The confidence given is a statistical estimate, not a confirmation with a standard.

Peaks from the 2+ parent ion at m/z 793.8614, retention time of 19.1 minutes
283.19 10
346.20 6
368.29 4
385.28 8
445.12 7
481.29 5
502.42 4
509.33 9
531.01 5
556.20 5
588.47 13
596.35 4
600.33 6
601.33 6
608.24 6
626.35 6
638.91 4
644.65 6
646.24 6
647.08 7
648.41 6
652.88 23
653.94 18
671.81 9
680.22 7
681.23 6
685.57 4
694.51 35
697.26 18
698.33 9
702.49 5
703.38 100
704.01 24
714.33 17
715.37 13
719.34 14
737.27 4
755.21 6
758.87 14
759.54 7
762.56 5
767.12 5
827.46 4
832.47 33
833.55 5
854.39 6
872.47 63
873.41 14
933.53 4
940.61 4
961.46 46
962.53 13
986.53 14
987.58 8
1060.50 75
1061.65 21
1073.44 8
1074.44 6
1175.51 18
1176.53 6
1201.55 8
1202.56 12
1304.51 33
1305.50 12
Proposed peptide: RPC[Carbamidomethyl]FSALEVDETY - near certain
Modified residues: carbamidomethylation on C3
Calculated mass: 1585.7083 Da
Error: -0.0 ppm
Explained intensity: 54%
Bonds covered: 8 of 12
Neutral mass: 1585.708 Da
Order taken from the database: R1-S5
Fragment assignments: 703.38 = b12^2, 1060.50 = b9, 961.46 = b8, 694.51 = b12-H2O^2, 832.47 = b7, 1304.51 = b11, 652.88 = b11^2, 1061.65 = b9+i, 1175.51 = b10, 719.34 = b6, 588.47 = b10^2, 962.53 = b8+i, 1305.50 = b11+i, 283.19 = y2, 626.35 = y5, 1176.53 = b10+i, 608.24 = y5-H2O, 648.41 = b5, 833.55 = b7+i, 933.53 = a8, 737.27 = y6-H2O

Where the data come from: The specimen is from Homo sapiens. The sample: material: plasma; extract: pull-down eluate, SDS-PAGE gel band, trypsin and chymotrypsin in-gel digest; fraction: gel spot 5. Digest: trypsin. The measurements used LTQ Orbitrap as the mass spectrometer and CID for fragmentation. Fragment m/z values are accurate only to about 0.5.